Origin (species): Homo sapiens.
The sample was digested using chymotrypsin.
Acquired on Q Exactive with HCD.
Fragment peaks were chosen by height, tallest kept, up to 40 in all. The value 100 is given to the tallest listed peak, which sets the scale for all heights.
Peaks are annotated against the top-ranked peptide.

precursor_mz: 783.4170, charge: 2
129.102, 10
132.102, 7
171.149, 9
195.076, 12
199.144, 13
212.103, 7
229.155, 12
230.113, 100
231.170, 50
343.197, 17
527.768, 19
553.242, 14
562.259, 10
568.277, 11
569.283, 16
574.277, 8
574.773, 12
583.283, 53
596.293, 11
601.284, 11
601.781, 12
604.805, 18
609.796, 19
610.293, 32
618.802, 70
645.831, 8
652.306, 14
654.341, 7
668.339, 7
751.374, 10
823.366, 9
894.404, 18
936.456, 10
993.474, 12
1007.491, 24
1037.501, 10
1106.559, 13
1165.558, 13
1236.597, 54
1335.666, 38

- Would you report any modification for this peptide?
  None to report.

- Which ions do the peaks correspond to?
  y1 +L 132.10
y2 +V 231.17
b2 +TQ 230.11
b3 +I 343.20
b9 1037.50
b10 +Q 1165.56
b10++ 583.28
b11 +A 1236.60
b11++ 618.80
b12 +V 1335.67
b12++ 668.34
b2-H2O 212.10
b5-NH3 568.28
b10-H2O++ 574.28
b10-NH3++ 574.77
b11-H2O++ 609.80
b11-NH3++ 610.29
internal VV-CO 171.15
internal VV 199.14

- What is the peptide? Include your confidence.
  TQINQVTHDQAVVL
Confidence in the match: very strong
Close rivals: none found

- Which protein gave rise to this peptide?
  Ubiquitin carboxyl-terminal hydrolase 9X (USP9X, Q93008), residues 1185 to 1198 (not unique: other genes encoding it, 1).

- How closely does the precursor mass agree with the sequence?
  Compared with the calculated m/z (783.4177), the error amounts to -0.9 ppm.